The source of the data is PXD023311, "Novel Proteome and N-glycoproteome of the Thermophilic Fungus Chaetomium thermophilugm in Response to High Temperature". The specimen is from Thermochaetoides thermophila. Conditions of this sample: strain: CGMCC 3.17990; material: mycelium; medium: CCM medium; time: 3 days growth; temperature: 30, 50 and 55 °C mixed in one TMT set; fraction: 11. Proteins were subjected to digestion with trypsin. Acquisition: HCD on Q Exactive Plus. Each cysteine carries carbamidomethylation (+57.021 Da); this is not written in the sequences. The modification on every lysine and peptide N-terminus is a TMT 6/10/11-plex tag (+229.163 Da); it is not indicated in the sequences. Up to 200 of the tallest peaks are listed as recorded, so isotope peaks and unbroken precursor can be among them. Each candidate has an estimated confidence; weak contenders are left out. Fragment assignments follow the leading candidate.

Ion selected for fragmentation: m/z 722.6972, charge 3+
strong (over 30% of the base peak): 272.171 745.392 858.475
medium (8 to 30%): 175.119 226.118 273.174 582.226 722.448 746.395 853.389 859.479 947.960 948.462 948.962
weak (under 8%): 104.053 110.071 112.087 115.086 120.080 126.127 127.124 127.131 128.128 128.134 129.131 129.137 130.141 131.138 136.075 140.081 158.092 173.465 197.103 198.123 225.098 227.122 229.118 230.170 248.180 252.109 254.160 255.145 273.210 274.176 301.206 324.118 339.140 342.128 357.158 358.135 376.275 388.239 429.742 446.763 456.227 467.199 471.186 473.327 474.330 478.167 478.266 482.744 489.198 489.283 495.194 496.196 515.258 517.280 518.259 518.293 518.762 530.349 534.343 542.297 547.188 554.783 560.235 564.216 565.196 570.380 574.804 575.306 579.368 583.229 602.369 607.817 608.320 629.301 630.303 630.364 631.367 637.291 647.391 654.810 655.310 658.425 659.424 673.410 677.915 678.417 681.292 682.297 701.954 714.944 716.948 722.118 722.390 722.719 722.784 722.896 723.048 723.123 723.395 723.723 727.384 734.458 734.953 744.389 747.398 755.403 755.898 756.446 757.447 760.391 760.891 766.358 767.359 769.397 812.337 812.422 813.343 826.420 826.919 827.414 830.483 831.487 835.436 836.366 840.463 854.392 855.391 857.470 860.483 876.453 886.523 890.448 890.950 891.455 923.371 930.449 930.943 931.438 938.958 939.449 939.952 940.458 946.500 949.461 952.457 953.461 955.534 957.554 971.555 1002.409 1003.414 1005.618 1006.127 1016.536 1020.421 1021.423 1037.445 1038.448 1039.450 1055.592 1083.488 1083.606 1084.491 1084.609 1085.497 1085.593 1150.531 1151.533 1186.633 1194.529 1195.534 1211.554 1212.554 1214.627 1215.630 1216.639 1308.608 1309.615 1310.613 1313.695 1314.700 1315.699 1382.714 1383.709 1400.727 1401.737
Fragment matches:
175.119 y1
272.171 y2
515.258 y4
629.301 y5
766.358 y6
853.389 y7
952.457 y8
1083.488 y9
1211.554 y10
1308.608 y11
654.810 y11^2
301.206 b1
388.239 b2
517.280 b3
630.364 b4
745.392 b5
858.475 b6
955.534 b7
1214.627 b9
1313.695 b10
1400.727 b11
769.397 b12^2
826.420 b13^2
890.448 b14^2
947.960 b15^2
158.092 y1-NH3
254.160 y2-H2O
255.145 y2-NH3
836.366 y7-NH3
1194.529 y10-NH3
727.384 b5-H2O
840.463 b6-H2O
1382.714 b11-H2O
760.391 b12-H2O^2
938.958 b15-H2O^2
939.449 b15-NH3^2
273.210 a1
489.283 a3
602.369 a4
830.483 a6
1186.633 a9
197.103 int. SH-CO
198.123 int. PQ-CO
225.098 int. SH
226.118 int. PQ
229.118 int. LD
252.109 int. HN
339.140 int. SHN
357.158 int. PQM
358.135 int. NQD
456.227 int. PQMV
467.199 int. SHNQ
495.194 int. HNQD
104.053 imm(M)
110.071 imm(H)
112.087 imm(R-NH3)
230.170 intact tag
126.127 tag reporter
127.124 tag reporter
127.131 tag reporter
128.128 tag reporter
128.134 tag reporter
129.131 tag reporter
129.137 tag reporter
130.141 tag reporter
131.138 tag reporter
227.122 int. PQ iso1
273.174 y2 iso1
274.176 y2 iso2
496.196 int. HNQD iso1
630.303 y5 iso1
631.367 b4 iso1
655.310 y11^2 iso1
746.395 b5 iso1
747.398 b5 iso2
760.891 b12-H2O^2 iso1
767.359 y6 iso1
826.919 b13^2 iso1
827.414 b13^2 iso2
831.487 a6 iso1
854.392 y7 iso1
855.391 y7 iso2
859.479 b6 iso1
860.483 b6 iso2
890.950 b14^2 iso1
891.455 b14^2 iso2
939.952 b15-NH3^2 iso1
940.458 b15-NH3^2 iso2
948.462 b15^2 iso1
948.962 b15^2 iso2
949.461 b15^2 iso3
953.461 y8 iso1
1084.491 y9 iso1
1085.497 y9 iso2
1195.534 y10-NH3 iso1
1212.554 y10 iso1
1215.630 b9 iso1
1216.639 b9 iso2
1309.615 y11 iso1
1310.613 y11 iso2
1314.700 b10 iso1
1315.699 b10 iso2
1383.709 b11-H2O iso1
1401.737 b11 iso1
Interpretation: ASELDLPQMVSHNQDPR
Assignment confidence: confident
Molecular formula: C88[13C]4H149N26[15N]O31S
Monoisotopic mass: 2165.0738 Da
Precursor error: -1.9 ppm
Matched intensity: 76%
Bonds covered: 16 of 16
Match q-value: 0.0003
Protein match: 3,4-dihydroxy-2-butanone 4-phosphate synthase (CTHT_0043900, G0S8Y7)
Position in protein: 75-91
Organism: Chaetomium thermophilum
Neutral mass: 2165.070 Da